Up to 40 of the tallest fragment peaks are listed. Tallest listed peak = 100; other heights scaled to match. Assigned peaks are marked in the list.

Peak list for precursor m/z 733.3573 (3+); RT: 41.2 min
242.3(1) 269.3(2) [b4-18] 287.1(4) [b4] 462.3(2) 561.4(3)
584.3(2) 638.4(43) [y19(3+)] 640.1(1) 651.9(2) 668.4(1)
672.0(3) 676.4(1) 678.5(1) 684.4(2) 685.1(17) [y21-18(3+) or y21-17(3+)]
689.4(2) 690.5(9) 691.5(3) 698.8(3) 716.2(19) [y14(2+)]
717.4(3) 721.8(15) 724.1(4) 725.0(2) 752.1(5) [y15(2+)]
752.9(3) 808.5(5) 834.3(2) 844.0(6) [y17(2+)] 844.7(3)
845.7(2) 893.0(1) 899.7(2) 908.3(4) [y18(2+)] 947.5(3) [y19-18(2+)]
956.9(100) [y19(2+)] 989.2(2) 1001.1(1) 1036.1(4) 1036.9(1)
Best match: GAGTPQALAEDSASTEKPPGEGK, 90%
Chemical formula: C91H148N26O37 | Precursor mass error: +0.1 ppm | Intensity explained: 69% | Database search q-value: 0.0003 | Protein match: Heat shock protein beta-3 (Hspb3, Q9QZ57) | Precursor neutral mass: 2197.050 Da | Residues whose order the peaks leave open: G1-T4, A7-L8, E10-K23

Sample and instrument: The sample under study is from Mus musculus. Sample details: strain: C57BL/6J; material: soleus muscle; treatment: hypergravity. Proteolytic enzyme: trypsin. What were the spectra measured on? LTQ Orbitrap Elite. MS2 resolution: low (0.5 m/z tolerance).